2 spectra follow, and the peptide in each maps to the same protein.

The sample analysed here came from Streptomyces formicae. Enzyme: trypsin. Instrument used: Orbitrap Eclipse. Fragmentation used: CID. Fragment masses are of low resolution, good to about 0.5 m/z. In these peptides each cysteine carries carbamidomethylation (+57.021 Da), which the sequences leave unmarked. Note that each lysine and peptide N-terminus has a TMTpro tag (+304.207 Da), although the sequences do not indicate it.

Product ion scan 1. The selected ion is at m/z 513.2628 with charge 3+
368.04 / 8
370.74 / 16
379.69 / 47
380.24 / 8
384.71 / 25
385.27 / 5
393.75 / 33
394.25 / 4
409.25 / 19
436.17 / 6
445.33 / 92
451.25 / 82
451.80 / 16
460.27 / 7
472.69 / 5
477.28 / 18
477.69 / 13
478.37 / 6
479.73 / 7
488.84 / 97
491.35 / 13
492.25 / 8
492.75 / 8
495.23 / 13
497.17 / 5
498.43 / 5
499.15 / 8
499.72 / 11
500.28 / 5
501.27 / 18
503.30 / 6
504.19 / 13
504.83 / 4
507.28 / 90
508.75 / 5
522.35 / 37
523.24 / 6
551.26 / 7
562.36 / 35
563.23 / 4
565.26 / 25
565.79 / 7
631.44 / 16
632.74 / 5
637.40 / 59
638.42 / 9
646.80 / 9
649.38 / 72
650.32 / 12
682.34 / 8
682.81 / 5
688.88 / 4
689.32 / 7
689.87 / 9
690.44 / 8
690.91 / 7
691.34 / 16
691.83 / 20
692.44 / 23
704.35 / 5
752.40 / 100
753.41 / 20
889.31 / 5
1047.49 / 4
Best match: WASHDDLYAR
Match probability: 0.99
Matched peaks: 409.25 y3, 522.35 y4, 637.40 y5, 752.40 y6, 889.31 y7, 445.33 y7^2, 488.84 y8^2, 1047.49 y9, 491.35 b1, 562.36 b2, 649.38 b3, 393.75 b4^2, 451.25 b5^2, 508.75 b6^2, 565.26 b7^2, 646.80 b8^2, 682.34 b9^2, 631.44 b3-H2O, 499.72 b6-H2O^2, 507.28 prec-H2O^3, 523.24 y4 M+1, 563.23 b2 M+1, 638.42 y5 M+1, 650.32 b3 M+1, 753.41 y6 M+1

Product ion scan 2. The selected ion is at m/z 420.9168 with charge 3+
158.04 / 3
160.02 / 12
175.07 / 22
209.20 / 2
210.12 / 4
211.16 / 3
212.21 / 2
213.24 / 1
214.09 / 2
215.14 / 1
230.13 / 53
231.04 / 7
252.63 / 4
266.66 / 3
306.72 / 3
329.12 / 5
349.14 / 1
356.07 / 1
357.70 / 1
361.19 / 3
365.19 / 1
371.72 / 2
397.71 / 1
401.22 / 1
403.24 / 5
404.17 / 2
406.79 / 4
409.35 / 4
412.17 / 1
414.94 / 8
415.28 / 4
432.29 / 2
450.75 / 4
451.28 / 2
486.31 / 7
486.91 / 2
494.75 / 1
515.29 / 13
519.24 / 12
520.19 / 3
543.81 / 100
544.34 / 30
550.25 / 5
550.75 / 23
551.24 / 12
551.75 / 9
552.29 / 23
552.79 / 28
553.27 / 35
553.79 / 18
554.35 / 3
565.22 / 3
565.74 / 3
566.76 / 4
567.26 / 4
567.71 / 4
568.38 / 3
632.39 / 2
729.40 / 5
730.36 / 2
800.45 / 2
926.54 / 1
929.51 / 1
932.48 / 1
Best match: RAPLSAADR
Match probability: 0.99
Matched peaks: 175.07 y1, 361.19 y3, 432.29 y4, 519.24 y5, 632.39 y6, 729.40 y7, 266.66 b2^2, 450.75 b6^2, 486.31 b7^2, 543.81 b8^2, 158.04 y1-NH3, 515.29 b2-NH3, 520.19 y5 M+1, 730.36 y7 M+1

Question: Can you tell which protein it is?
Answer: Dolichol-phosphate mannosyltransferase in lipid-linked oligosaccharide synthesis cluster (KY5_0150c, A0A291Q0Y8).

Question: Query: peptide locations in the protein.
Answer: WASHDDLYAR (91-100), RAPLSAADR (257-265).

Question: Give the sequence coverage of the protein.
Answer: The sequence coverage is 19 of 315 residues, equal to 6%.